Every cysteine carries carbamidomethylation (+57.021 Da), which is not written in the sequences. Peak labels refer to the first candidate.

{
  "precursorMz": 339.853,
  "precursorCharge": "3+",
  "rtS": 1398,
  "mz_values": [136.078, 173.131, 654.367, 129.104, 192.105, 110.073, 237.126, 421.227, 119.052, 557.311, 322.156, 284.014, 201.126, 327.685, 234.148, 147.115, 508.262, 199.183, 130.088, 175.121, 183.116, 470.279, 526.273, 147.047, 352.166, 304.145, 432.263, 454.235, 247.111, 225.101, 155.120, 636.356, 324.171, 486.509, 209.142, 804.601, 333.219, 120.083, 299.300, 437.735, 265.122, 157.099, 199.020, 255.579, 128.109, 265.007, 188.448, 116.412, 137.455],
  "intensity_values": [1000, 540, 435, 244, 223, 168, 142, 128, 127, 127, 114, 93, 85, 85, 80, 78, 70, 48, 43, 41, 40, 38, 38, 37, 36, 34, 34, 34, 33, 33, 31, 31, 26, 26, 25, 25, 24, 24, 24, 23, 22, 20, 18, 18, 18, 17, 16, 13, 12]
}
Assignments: 147.115 (y1+ +K); 234.148 (y2+ +S); 333.219 (y3+ +V); 470.279 (y4+ +H); 557.311 (y5+ +S); 654.367 (y6+ +P); 327.685 (y6++); 265.122 (b2+ +YT); 129.104 (y1-H2O+); 130.088 (y1-NH3+); 636.356 (y6-H2O+); 247.111 (b2-H2O+); 237.126 (a2+); 173.131 (TV-CO internal); 183.116 (TV-H2O internal); 201.126 (TV internal); 225.101 (SH internal); 304.145 (PSH-H2O internal); 322.156 (PSH internal); 324.171 (SHV internal); 421.227 (VPSH internal); 508.262 (PSHVS internal); 110.073 (immonium H); 136.078 (immonium Y)
Best candidate: YTVPSHVSK (prob. 0.99)
PTMs: none
Formula: C46H72N12O14
Explained intensity: 78%
Organism: Homo sapiens
Order taken from the database: Y1-T2

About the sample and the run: The sample originates from Homo sapiens. The protein sample was treated with trypsin for digestion. Fragmentation mode: HCD.